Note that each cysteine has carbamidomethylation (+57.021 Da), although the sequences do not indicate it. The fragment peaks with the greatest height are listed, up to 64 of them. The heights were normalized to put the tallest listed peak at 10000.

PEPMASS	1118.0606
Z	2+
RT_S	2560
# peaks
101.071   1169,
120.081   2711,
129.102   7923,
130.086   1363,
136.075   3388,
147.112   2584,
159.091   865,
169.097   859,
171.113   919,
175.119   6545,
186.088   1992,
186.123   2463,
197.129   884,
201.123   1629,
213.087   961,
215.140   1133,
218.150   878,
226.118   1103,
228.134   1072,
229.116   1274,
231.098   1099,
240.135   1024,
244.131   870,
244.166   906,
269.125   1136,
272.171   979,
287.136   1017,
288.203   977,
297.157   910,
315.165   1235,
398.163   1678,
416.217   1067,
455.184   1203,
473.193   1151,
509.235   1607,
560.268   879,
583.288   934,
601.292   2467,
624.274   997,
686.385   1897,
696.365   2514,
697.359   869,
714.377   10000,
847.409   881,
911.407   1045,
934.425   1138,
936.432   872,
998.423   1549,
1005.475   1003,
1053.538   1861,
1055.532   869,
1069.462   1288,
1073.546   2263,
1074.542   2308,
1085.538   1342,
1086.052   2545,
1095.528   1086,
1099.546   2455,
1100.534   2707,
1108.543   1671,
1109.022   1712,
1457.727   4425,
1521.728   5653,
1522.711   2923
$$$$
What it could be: {"GQTEGKIPELLASGMVDNM[+15.9949]TK": "98%"}
Modified residues: oxidation on M19
Elemental formula: C93H159N25O34S2
Theoretical neutral mass: 2234.0923 Da
Share of listed intensity explained: 54%
Bonds covered: 12 of 20
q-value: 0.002
From protein: Leukocyte elastase inhibitor (SERPINB1, P30740)
Position in protein: 138-158
Species: Homo sapiens
Measured neutral mass: 2234.107 Da
Matched peaks: {"101.071": "immonium Q", "129.102": "y1-H2O", "130.086": "y1-NH3", "147.112": "y1", "186.088": "b2", "269.125": "b3-H2O", "287.136": "b3", "297.157": "internal-EGK-H2O", "315.165": "internal-EGK", "398.163": "b4-H2O", "455.184": "b5-H2O", "473.193": "b5", "509.235": "y4", "560.268": "y5-CH4SO", "583.288": "b6-H2O", "601.292": "b6", "624.274": "y5", "686.385": "a7", "696.365": "b7-H2O", "697.359": "b7-NH3", "714.377": "b7", "911.407": "y8", "934.425": "y9-CH4SO", "998.423": "y9", "1053.538": "b10", "1069.462": "y10", "1086.052": "precursor-CH4SO^2+", "1457.727": "y14-CH4SO", "1521.728": "y14"}

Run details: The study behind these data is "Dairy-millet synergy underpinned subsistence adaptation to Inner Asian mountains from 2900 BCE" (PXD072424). The sample was prepared from Homo sapiens. The sample: material: dental calculus; extract: EDTA demineralization, FASP tryptic digest. The digestion used trypsin. Spectra were acquired on Q Exactive HF.